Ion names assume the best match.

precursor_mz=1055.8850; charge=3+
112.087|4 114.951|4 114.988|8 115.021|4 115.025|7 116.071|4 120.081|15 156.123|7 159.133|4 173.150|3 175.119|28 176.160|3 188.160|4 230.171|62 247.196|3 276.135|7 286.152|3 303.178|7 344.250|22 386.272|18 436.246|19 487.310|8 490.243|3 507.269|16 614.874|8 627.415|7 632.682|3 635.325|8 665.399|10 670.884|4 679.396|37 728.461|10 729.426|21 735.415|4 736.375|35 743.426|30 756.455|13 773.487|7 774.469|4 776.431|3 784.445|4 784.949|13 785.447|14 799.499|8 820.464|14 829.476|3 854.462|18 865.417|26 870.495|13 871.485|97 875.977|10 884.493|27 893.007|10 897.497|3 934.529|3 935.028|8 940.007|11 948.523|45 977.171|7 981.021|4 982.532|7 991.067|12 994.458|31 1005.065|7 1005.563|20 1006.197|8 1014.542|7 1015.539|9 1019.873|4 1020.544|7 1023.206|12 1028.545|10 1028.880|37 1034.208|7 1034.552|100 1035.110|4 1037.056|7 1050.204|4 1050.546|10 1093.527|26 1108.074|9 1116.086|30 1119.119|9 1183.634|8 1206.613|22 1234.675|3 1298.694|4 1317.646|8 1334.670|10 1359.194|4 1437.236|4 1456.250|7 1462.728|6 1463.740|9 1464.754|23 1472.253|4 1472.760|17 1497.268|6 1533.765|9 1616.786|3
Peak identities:
mz,ion
112.087,imm R-NH3
120.081,imm F
175.119,y1
230.171,whole tag
286.152,y2-NH3
303.178,y2
386.272,b1
436.246,b5^2
490.243,y4-NH3
507.269,y4
614.874,b6^2
627.415,b3
635.325,y5
670.884,b7-NH3^2
679.396,b7^2
728.461,a4
736.375,y6
743.426,b8^2
756.455,b4
854.462,b5-NH3
865.417,y7
871.485,b5
994.458,y8
1028.545,b13-NH3^2
1034.552,p-CH4SO^3
1037.056,b13^2
1050.204,p-NH3^3
1050.546,p-NH3^3 isotope
1093.527,y9
1206.613,y10
1317.646,y11-NH3
1334.670,y11
1462.728,y12
1463.740,y12 isotope
1533.765,y13
Ranking:
1. [TMT6plex]-RLQEDK[TMT6plex]EQM[Oxidation]AQQLVEETQGFQR, 99%
Mods: a TMT 6/10/11-plex tag on the N-terminus, a TMT 6/10/11-plex tag on K6 and oxidation on M9
Calculated monoisotopic mass: 3164.6290 Da
Precursor mass error: +1.3 ppm
Bonds covered: 19 of 21
Measured neutral mass: 3164.633 Da

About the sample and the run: The biological source of the sample is Mus musculus. Sample conditions: strain: C57BL/6 background; material: tibialis anterior muscle; health: mixed: healthy and Duchenne muscular dystrophy models; time: 16 weeks of age; multiplexed genotypes: wild type, mdx, mdx52 (3 mice each); fraction: IEF fraction 57. The protein sample was treated with trypsin for digestion. Fragmentation was carried out by HCD, with Q Exactive as the instrument.